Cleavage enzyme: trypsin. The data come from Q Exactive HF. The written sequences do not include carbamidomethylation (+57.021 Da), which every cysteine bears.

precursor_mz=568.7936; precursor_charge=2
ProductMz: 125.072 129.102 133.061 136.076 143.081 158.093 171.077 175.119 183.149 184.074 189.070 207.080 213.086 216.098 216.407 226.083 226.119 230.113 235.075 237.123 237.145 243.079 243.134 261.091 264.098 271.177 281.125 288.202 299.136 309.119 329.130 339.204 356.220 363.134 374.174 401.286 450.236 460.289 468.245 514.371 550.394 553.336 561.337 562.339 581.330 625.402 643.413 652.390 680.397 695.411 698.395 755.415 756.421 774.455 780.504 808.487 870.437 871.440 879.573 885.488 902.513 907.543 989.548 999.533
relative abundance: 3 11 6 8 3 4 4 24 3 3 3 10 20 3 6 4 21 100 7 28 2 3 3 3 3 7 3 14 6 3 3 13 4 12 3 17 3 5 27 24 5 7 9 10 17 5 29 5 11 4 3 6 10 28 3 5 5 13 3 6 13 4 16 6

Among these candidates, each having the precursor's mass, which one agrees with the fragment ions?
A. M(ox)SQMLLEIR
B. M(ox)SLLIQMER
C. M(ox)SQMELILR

Option C, M(ox)SQMELILR.

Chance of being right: 99%
Interpreted peaks: 158.093 (y1-NH3), 171.077 (b2-CH4SO), 175.119 (y1), 207.080 (a2), 235.075 (b2), 271.177 (y2-NH3), 288.202 (y2), 299.136 (b3-CH4SO), 356.220 (internal ELI), 363.134 (b3), 374.174 (internal MEL), 401.286 (y3), 514.371 (y4), 625.402 (y5-H2O), 643.413 (y5), 774.455 (y6), 885.488 (y7-NH3), 902.513 (y7), 989.548 (y8)